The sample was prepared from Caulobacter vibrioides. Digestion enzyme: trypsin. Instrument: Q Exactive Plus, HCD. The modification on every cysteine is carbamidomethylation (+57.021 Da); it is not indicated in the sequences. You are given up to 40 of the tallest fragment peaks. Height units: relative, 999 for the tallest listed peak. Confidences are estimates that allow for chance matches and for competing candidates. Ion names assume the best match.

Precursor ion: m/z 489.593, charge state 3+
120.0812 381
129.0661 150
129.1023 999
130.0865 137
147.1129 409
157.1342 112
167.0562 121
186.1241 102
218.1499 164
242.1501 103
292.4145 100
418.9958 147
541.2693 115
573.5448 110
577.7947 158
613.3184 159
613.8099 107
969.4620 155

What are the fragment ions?
129.1023 -> y1-H2O, 147.1129 -> y1, 120.0812 -> F immonium, 218.1499 -> y2, 577.7947 -> y10 2+, 969.4620 -> y8, 129.0661 -> b2, 130.0865 -> y1-NH3, 242.1501 -> b3, 186.1241 -> internal-GK

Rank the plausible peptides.
GALAGKDFDFNLAK (99%)

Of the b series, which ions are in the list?
b2 and b3.